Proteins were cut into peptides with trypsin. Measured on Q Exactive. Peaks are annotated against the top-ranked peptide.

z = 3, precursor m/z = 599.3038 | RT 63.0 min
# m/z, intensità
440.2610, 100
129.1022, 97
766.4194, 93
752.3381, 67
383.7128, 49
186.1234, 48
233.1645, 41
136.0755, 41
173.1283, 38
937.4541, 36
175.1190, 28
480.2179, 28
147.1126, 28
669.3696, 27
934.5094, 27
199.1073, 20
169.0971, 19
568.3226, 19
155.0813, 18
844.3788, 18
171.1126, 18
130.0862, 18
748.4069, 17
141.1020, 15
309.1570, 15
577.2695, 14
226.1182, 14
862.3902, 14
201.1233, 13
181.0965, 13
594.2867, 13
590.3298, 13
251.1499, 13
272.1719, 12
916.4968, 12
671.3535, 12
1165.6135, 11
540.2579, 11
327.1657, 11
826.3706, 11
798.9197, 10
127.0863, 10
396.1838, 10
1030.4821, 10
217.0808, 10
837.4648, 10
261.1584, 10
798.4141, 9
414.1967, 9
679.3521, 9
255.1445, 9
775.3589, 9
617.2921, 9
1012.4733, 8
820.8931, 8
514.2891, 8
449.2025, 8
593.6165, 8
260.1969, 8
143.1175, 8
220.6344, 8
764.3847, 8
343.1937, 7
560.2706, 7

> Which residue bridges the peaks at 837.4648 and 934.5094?
The residue mass of proline (P) is 97.0528, which matches the gap of 97.0446.

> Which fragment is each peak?
  127.0863 a2
  136.0755 imm. Y
  141.1020 int PA-CO
  155.0813 b2
  169.0971 int PA
  171.1126 int TP-CO
  175.1190 y1
  181.0965 int TP-H2O
  199.1073 int TP
  220.6344 y4 2+
  226.1182 b3
  255.1445 y2-NH3
  272.1719 y2
  309.1570 int PTQ-H2O
  327.1657 int PTQ
  383.7128 y7 2+
  396.1838 b5-H2O
  414.1967 b5
  440.2610 y4
  449.2025 int PTYS
  568.3226 y5
  594.2867 b7-H2O
  617.2921 int PTYSPA
  669.3696 y6
  748.4069 y7-H2O
  766.4194 y7
  775.3589 b8
  837.4648 y8
  844.3788 b9-H2O
  862.3902 b9
  916.4968 y9-H2O
  934.5094 y9
  1012.4733 b11-H2O
  1030.4821 b11

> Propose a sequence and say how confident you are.
GPASTPTYSPAPTQPAPR
Confidence: 98%